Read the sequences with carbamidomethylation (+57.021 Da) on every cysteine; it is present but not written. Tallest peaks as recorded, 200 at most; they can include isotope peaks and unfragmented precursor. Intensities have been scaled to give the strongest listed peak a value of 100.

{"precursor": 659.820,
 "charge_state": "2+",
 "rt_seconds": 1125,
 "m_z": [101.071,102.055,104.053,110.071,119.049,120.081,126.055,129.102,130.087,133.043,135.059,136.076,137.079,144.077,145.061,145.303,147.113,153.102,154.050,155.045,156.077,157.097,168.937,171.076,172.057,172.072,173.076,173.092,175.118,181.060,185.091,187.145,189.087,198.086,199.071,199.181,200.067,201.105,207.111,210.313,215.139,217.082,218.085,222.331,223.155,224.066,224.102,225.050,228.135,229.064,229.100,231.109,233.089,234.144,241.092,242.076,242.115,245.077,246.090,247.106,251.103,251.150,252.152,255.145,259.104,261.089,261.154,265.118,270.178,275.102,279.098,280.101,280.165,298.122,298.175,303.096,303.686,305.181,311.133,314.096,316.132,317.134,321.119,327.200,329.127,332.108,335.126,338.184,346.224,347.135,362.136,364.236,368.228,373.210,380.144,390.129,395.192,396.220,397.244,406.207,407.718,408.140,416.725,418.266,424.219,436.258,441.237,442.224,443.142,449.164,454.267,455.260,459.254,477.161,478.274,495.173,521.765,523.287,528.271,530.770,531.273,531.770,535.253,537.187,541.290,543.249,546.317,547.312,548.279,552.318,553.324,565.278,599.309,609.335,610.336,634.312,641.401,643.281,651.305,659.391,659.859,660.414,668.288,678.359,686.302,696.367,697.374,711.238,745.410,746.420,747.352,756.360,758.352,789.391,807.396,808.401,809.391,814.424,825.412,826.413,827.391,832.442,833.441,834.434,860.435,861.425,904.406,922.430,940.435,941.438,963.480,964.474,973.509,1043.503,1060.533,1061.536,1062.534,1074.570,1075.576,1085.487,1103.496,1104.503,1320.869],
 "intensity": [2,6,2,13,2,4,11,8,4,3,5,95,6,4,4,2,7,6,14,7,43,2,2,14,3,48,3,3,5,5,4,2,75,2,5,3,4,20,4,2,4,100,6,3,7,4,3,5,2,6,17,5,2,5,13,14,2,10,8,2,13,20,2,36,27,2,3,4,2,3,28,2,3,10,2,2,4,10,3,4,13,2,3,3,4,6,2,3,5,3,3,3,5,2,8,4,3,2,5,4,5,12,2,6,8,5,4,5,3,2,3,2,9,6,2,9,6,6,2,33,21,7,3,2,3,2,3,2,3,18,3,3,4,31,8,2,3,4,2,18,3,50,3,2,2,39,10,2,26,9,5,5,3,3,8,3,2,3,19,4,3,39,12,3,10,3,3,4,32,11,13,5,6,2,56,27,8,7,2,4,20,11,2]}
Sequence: NGSPMSPTEIASK (high, 99%)
Molecular formula: C54H91N15O21S | Calculated monoisotopic mass: 1317.6235 Da | Backbone bonds with an ion: 10 of 12 | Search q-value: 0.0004
Marked peaks: 102.055: Imm-E | 104.053: Imm-M | 129.102: y1-18 | 130.087: y1-17 | 144.077: a2 | 147.113: y1 | 155.045: b2-17 | 172.072: b2 | 173.076: b2 iso1 | 224.102: internal GSP-18 | 231.109: a3 | 234.144: y2 | 241.092: b3-18 | 242.076: b3-17 | 242.115: internal GSP | 259.104: b3 | 298.122: internal SPM-18 | 305.181: y3 | 316.132: internal SPM | 317.134: internal SPM iso1 | 373.210: y7^2+ | 407.718: y8-18^2+ | 416.725: y8^2+ | 418.266: y4 | 441.237: internal PTEI | 521.765: y10-18^2+ | 530.770: y10^2+ | 531.273: y10^2+ iso1 | 531.770: y10^2+ iso2 | 547.312: y5 | 565.278: y11-18^2+ | 651.305: precursor-17^2+ | 745.410: y7 | 746.420: y7 iso1 | 814.424: y8-18 | 832.442: y8 | 833.441: y8 iso1 | 963.480: y9 | 1043.503: y10-17 | 1060.533: y10 | 1061.536: y10 iso1 | 1062.534: y10 iso2 | 1085.487: b11

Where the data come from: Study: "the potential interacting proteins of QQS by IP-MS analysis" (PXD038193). Material from Arabidopsis thaliana was analysed. Sample conditions: material: anthers; time: flower stage 12-15; genotype: wild type; extract: anti-FLAG immunoprecipitation. Digested with trypsin. Mass spectrometer LTQ, fragmentation HCD.